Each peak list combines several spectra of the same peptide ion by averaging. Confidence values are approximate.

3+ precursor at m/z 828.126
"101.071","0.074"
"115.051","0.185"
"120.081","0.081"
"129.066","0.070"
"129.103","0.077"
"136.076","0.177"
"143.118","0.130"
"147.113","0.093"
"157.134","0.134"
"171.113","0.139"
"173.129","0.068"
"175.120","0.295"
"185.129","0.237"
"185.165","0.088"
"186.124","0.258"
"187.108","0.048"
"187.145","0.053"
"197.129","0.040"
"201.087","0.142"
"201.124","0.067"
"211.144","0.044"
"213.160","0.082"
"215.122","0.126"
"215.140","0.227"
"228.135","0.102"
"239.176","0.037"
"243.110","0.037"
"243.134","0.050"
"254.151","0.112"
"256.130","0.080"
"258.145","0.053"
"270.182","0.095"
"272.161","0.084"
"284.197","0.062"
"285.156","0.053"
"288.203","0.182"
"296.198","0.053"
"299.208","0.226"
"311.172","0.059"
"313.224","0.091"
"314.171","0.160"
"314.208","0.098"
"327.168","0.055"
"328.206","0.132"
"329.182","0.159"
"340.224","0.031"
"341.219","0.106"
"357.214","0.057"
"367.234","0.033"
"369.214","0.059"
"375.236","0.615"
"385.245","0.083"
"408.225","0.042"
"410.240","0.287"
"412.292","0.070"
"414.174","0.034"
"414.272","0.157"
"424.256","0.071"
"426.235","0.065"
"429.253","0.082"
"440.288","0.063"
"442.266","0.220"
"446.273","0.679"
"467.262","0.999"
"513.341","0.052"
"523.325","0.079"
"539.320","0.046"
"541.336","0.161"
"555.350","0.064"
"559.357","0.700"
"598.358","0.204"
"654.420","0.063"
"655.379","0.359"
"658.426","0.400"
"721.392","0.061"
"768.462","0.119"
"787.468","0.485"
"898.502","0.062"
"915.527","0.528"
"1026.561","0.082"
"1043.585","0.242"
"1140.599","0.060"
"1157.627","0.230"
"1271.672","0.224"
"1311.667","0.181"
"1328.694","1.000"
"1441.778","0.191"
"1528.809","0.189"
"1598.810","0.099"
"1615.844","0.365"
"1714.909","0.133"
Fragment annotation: 1328.694 is y12, 467.262 is b5-H2O, 559.357 is y5, 446.273 is y4, 375.236 is y3, 915.527 is y8, 787.468 is y7, 658.426 is y6, 1615.844 is y15, 655.379 is b7, 175.120 is y1, 410.240 is b4-H2O, 186.124 is a2, 1043.585 is y9, 185.129 is int LA, 1157.627 is y10, 215.140 is int IT, 299.208 is a3, 1271.672 is y11, 598.358 is b6, 1441.778 is y13, 1528.809 is y14, 115.051 is b1, 288.203 is y2, 1311.667 is y12-NH3, 329.182 is int TGLG, 171.113 is int GL, 157.134 is int LA-CO, 1714.909 is y16, 143.118 is int GL-CO, 768.462 is b8, 254.151 is int ITG-H2O, 341.219 is int GLGI, 228.135 is int GLG, 1598.810 is y15-NH3, 314.208 is int VIT, 270.182 is int GIV, 185.165 is int VI-CO, 272.161 is int ITG, 385.245 is int ITGL, 1026.561 is y9-NH3, 213.160 is int VI, 101.071 is Q immonium, 173.129 is int SI-CO, 201.124 is int SI, 284.197 is int LGI, 898.502 is y8-NH3, 721.392 is y13^2, 1140.599 is y10-NH3, 357.214 is int GIVS, 296.198 is int VIT-H2O, 285.156 is int IGN, 258.145 is int SIG, 187.145 is int IT-CO, 187.108 is int VS, 197.129 is int IT-H2O, 243.110 is int NQ, 414.174 is int GNNQ
Top candidate: [Carbamyl]-AVITGLGIVSSIGNNQQEVLASLR (firm)
Mods: carbamylation on the N-terminus | Elemental formula: C106H184N32O36 | Monoisotopic mass: 2481.3551 Da | Bonds covered: 19 of 23 | Taxon: Escherichia coli | Order taken from the database: V2-L6

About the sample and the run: The sample was sourced from Escherichia coli. Ions fragmented via HCD.